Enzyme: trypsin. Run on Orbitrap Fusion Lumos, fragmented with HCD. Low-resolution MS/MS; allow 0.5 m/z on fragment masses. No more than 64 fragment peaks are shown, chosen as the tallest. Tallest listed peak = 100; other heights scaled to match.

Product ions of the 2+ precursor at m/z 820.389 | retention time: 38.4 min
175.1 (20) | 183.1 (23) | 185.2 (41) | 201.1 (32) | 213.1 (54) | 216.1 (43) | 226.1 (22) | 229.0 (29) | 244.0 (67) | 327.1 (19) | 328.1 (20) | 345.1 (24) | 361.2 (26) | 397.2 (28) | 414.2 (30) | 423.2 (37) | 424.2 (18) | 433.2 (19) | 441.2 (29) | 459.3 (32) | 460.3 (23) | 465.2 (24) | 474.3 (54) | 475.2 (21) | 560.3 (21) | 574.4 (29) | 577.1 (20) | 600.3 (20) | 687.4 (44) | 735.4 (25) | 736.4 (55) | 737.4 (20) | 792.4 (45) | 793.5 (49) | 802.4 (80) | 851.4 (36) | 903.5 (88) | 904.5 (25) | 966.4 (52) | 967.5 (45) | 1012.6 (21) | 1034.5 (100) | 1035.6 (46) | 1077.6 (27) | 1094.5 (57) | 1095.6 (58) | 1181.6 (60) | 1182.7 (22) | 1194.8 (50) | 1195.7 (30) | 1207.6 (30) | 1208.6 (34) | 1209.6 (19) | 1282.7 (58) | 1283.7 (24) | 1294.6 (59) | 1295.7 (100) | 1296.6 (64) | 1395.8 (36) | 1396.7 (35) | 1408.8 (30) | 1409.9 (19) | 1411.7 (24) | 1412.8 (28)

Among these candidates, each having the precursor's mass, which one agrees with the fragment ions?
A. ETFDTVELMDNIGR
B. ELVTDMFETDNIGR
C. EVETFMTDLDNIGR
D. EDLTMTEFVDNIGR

C, i.e. EVETFMTDLDNIGR.

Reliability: very high
Fragment matches:
mz,ion
1295.7,b11
1034.5,y9
903.5,y8
802.4,y7
1296.6,b11 M+1
1181.6,y10
1282.7,y11
1035.6,y9 M+1
687.4,y6
201.1,a2
459.3,b4 or y4
1408.8,b12
574.4,y5
441.2,b4-H2O
229.0,b2
904.5,y8 M+1
1411.7,y12
1283.7,y11 M+1
345.1,y3
1182.7,y10 M+1
175.1,y1
737.4,b6
1409.9,b12 M+1